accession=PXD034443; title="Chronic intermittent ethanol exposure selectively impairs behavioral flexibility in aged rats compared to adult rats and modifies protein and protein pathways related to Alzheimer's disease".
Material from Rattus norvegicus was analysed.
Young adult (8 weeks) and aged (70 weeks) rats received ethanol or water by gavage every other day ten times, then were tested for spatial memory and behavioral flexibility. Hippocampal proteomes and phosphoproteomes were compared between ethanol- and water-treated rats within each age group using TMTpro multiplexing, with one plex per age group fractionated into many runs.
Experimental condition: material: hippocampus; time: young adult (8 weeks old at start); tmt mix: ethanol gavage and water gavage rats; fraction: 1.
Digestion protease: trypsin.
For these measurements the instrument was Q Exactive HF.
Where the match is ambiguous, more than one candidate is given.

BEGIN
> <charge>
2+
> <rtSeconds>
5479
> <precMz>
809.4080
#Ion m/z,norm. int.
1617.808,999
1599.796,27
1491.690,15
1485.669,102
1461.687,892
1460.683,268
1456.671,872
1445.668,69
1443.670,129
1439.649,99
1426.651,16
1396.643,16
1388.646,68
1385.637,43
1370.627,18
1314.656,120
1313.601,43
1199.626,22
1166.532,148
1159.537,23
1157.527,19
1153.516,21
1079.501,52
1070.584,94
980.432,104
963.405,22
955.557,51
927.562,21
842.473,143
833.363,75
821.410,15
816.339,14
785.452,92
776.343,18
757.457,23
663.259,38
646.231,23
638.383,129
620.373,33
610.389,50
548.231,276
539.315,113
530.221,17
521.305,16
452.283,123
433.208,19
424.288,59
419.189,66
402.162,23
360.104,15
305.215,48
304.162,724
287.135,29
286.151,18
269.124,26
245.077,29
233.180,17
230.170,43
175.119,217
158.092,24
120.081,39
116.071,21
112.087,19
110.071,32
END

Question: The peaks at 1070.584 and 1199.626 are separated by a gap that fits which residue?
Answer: Gap of 129.042 observed, consistent with residue mass 129.043 for glutamate (E).

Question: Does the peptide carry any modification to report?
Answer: Yes. The peptide carries the following: a TMTpro tag on the N-terminus.

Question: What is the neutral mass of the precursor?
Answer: 1616.801 Da, where the mass equals 2 times (m/z − 1.00728).

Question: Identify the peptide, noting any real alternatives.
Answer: [TMTpro]-FSVFGIDEDER (near certain)

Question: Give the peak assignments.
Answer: precursor (1617.808), y_2 (304.162), y_4 (548.231), y_1 (175.119), y_10 (1166.532), b_5 (842.473), b_3 (638.383), b_1 (452.283), b_9 (1314.656), b_2 (539.315), y_8 (980.432), b_7 (1070.584), b_4 (785.452), y_7 (833.363), y_3 (419.189), a_1 (424.288), y_9 (1079.501), b_6 (955.557), a_3 (610.389), whole tag (305.215), Imm-F (120.081), y_5 (663.259), b_3-H2O (620.373), int DE (245.077), y_2-NH3 (287.135), y_1-NH3 (158.092), y_3-NH3 (402.162), y_5-NH3 (646.231), a_4 (757.457), y_8-NH3 (963.405), b_8 (1199.626), a_6 (927.562), int FGID (433.208), Imm-R-NH3 (112.087), y_2-H2O (286.151), y_6 (776.343), y_4-H2O (530.221), b_2-H2O (521.305), int DED (360.104), y_7-NH3 (816.339)

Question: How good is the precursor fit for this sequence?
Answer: The computed m/z is 809.4076; the error is therefore +0.5 ppm.